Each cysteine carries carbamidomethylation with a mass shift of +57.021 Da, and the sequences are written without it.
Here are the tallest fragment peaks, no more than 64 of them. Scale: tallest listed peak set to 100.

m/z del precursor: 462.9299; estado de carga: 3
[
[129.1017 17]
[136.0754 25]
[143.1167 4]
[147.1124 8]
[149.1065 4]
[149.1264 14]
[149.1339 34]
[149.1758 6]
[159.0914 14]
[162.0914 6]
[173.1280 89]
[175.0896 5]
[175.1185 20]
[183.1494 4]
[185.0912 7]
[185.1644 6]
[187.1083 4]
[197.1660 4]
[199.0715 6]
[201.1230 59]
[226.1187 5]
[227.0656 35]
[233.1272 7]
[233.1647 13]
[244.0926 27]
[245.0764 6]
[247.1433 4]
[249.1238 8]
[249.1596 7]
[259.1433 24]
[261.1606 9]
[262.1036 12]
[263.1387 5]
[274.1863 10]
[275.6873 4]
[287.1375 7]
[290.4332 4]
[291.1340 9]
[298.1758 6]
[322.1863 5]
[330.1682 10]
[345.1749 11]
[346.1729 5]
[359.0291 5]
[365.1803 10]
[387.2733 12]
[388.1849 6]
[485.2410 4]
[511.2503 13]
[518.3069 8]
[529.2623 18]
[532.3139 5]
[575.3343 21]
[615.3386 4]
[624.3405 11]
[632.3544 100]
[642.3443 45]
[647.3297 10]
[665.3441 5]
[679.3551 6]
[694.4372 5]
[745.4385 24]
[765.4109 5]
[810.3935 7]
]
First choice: KTDPSILGGMIVR, almost certain
Modifications: none
Precursor mass error: -1.6 ppm
Protein match: ATP synthase peripheral stalk subunit OSCP, mitochondrial (ATP5PO, P48047)
Residues: 176-188
Observed mass: 1385.768 Da
Residues whose order the peaks leave open: K1-D3, P4-S5
Ions assigned:
175.1185  y1+
274.1863  y2+
298.1758  internal-PSI
345.1749  b3+
387.2733  y3+
511.2503  b5-H2O+
518.3069  y4+
529.2623  b5+
575.3343  y5+
624.3405  b6-H2O+
632.3544  y6+
642.3443  b6+
745.4385  y7+

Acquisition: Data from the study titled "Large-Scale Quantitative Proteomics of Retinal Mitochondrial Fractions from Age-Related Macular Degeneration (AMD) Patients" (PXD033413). Source organism: Homo sapiens. The sample: material: retinal pigment epithelium, organelle-enriched fraction; clinical group: early AMD (Minnesota Grading System stage 2). Proteins were subjected to digestion with trypsin. Data acquired on Orbitrap Fusion Lumos.